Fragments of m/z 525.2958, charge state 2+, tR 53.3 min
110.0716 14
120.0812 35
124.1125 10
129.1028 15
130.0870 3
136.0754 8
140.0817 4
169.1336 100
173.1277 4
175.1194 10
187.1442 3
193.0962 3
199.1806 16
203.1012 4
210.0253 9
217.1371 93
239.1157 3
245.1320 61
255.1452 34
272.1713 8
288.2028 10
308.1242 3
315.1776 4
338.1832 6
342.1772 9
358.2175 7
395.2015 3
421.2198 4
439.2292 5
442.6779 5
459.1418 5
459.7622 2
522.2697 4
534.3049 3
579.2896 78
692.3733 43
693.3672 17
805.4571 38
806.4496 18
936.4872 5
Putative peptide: LMLIGYSPR (99%)
Molecular formula: C48H80N12O12S
Calculated monoisotopic mass: 1048.5739 Da
Error: +3.0 ppm
Share of listed intensity explained: 57%
Protein: Uncharacterized protein (HMPREF9195_01606, A0AA87TEL7)
Residues whose order the peaks leave open: Y6-S7
Explained peaks:
a2: 217.1371
y5: 579.2896
b2: 245.1320
y6: 692.3733
y7: 805.4571
y2-NH3: 255.1452
y1: 175.1194
y3-NH3: 342.1772
y2: 272.1713
imm. Y: 136.0754
b3: 358.2175
y8: 936.4872
y4: 522.2697
internal-GYS: 308.1242

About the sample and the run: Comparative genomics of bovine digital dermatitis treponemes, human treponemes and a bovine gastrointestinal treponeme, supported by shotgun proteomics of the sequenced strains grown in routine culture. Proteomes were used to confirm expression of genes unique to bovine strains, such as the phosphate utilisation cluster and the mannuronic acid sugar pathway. Conditions of this sample: material: cell pellet. The protease used was trypsin. Instrument for these spectra: Q Exactive.